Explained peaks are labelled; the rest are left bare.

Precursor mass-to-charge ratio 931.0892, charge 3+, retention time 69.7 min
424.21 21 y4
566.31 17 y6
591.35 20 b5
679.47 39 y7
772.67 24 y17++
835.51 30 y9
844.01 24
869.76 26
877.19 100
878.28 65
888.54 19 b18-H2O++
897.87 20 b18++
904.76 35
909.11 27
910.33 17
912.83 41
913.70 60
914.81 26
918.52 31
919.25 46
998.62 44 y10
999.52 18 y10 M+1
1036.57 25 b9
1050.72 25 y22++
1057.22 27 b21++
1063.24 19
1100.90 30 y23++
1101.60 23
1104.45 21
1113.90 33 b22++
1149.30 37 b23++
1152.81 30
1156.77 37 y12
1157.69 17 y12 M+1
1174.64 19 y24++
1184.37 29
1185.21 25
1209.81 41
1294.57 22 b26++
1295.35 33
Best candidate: MLQAFTNDDPDGN(+0.98)GSAGTYGVIAAGYGK (likely)
Precursor neutral mass: 2790.246 Da

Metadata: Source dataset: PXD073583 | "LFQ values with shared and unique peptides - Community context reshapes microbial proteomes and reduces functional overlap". Synthetic consortia of gut-derived bacteria were grown as single cultures, pairwise cultures and four-member communities in YCFA medium with wheat straw fiber or fructose as the carbon source. Proteomes of cell pellets and supernatants were profiled to test how community partners, versus carbon source, shape each species' protein abundance and functional overlap. The sample: medium: YCFA medium. Proteins were cut into peptides with trypsin. Precursor fragmentation: CID. Fragment m/z values are accurate only to about 0.5.